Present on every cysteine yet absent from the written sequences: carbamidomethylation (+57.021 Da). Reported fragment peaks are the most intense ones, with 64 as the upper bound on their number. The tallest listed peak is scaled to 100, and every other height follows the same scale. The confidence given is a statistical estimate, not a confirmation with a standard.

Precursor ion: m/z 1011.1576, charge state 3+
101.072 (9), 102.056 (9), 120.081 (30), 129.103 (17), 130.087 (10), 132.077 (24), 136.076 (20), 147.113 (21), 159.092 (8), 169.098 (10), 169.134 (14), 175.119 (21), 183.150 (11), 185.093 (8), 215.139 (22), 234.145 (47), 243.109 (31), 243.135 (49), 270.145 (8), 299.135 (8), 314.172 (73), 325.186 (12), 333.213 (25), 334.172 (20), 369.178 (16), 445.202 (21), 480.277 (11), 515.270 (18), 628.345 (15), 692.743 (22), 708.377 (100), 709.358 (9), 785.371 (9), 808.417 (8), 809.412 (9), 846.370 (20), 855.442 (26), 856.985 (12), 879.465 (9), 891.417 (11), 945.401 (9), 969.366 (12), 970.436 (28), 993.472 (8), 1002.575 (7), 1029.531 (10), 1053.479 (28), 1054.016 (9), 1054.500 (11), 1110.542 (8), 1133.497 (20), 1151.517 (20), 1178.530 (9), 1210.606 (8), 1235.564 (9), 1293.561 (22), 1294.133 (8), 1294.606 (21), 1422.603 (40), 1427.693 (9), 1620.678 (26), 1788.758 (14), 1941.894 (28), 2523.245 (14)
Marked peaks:
101.07 immonium Q
120.08 immonium F
129.10 y1-18
130.09 y1-17
136.08 immonium Y
147.11 y1
159.09 immonium W
185.09 b2-18
234.15 y2
299.14 b3-18
325.19 internal-QPV
333.21 y3
369.18 internal-PVGD
445.20 b4
846.37 y7
891.42 y15(2+)
1133.50 y10-18
1151.52 y10
1294.13 y23(2+)
Suggested sequence: TTNQPVGDLPINPWLAYSAFHM[Oxidation]NDVSK - 0.90
Modifications: oxidation on M22 | Molecular formula: C136H203N35O42S | Mass error: -1.2 ppm | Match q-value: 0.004 | Organism: Trypanosoma brucei | Neutral mass: 3030.451 Da

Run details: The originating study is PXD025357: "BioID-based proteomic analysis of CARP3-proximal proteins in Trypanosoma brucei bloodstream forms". Source organism: Trypanosoma brucei. Sample conditions: material: cells; time: bloodstream form. The protease used was trypsin. Instrument used: Q Exactive. Fragments with a clear isotope pattern were recalculated as singly charged ions.